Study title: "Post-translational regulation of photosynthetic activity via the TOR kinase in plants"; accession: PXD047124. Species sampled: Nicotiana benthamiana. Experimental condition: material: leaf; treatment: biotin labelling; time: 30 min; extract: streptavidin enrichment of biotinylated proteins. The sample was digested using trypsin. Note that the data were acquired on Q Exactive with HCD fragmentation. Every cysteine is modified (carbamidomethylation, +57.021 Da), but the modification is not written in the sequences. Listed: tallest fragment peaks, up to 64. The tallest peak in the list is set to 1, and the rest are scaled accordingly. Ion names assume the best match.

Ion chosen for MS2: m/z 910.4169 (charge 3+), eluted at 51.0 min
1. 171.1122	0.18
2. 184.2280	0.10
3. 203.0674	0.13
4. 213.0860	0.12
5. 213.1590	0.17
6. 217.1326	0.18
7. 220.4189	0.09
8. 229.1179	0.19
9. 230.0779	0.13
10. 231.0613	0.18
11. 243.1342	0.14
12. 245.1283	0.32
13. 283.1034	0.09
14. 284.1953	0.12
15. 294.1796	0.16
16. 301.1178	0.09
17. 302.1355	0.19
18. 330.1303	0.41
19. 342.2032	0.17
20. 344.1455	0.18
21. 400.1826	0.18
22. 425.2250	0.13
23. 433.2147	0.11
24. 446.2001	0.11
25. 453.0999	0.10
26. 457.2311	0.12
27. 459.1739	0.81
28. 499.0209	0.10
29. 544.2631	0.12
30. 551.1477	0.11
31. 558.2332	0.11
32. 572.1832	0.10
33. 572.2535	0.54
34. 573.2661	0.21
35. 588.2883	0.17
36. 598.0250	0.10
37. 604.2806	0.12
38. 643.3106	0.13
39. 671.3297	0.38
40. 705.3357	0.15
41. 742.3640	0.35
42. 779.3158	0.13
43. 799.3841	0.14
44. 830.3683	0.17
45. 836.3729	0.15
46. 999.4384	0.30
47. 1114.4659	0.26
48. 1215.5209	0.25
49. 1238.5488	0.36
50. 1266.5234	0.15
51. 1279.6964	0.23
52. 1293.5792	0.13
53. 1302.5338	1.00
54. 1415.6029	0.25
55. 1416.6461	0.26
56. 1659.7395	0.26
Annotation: 171.1122 internal VA | 203.0674 a2 | 213.0860 internal DP | 213.1590 internal LV | 217.1326 internal PF-28 | 229.1179 internal VE | 230.0779 internal ND | 231.0613 b2 | 243.1342 internal EL | 245.1283 internal PF | 284.1953 internal LVA | 294.1796 y2 | 302.1355 a3 | 330.1303 b3 | 342.2032 internal VEL | 344.1455 internal DVE | 400.1826 internal AVND | 425.2250 y3 | 457.2311 internal DVEL | 459.1739 b4 | 544.2631 a5 | 572.2535 b5 | 588.2883 y4 | 671.3297 b6 | 742.3640 b7 | 830.3683 y13^2+ | 836.3729 y6 | 999.4384 y7 | 1114.4659 y8 | 1215.5209 y9 | 1238.5488 y10-64 | 1302.5338 y10 | 1415.6029 y11 | 1659.7395 y13
Ranking:
* DDVELVAVNDPFISTDYM[+15.9949]TYMFK	0.50
* DDVELVAVNDPFISTDYMTYM[+15.9949]FK	0.50
Observed mass: 2728.229 Da